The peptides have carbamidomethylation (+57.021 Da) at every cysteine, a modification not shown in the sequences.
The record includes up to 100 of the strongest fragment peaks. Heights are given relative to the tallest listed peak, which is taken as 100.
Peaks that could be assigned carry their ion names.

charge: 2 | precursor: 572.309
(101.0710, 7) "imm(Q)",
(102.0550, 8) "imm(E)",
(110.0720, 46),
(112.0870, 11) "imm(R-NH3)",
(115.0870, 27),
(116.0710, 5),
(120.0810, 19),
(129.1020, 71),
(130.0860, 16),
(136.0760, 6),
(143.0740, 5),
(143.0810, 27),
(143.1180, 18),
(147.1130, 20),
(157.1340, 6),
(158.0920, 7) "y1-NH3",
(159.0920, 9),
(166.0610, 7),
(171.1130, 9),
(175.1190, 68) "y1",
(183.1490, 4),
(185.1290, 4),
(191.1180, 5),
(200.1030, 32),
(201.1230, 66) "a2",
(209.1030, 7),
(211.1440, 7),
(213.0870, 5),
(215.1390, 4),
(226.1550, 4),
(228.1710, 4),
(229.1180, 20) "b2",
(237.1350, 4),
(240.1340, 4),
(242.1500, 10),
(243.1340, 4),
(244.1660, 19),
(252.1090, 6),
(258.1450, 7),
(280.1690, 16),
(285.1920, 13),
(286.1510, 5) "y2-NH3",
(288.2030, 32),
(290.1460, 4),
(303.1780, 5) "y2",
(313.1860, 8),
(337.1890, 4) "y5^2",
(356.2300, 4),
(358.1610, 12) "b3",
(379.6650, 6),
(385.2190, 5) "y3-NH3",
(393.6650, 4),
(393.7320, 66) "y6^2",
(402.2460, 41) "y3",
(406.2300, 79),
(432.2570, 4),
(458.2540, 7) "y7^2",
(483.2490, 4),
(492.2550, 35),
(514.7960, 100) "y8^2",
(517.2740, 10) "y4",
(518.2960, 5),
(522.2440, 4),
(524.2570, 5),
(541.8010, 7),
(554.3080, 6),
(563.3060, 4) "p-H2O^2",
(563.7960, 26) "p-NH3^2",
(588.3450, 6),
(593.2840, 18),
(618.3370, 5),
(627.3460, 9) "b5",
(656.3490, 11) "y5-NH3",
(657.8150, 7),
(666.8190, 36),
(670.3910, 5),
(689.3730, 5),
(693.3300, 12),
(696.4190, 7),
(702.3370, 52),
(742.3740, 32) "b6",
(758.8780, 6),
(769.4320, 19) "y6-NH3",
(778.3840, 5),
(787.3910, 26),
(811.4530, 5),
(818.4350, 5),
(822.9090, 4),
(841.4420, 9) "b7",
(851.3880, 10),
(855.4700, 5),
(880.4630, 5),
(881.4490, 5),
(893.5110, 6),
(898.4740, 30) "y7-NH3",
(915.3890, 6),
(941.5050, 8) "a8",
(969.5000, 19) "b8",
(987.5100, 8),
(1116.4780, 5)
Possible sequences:
#1 DIELRDVQR: almost certain
Modifications: none
Calculated mass: 1142.6044 Da
Matched intensity: 40%
Cleavages seen: 8 of 8
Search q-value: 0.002
Order not fixed by the main ion series: none
Likely also present: AAGLAFSDGDHRTEIR (3+, m/z 572.62): 143.0810 b2; 200.1030 b3; 288.2030 y2; 313.1860 b4; 518.2960 y4; 811.4530 y6

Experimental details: The protease used was trypsin. The data come from Q Exactive HF-X.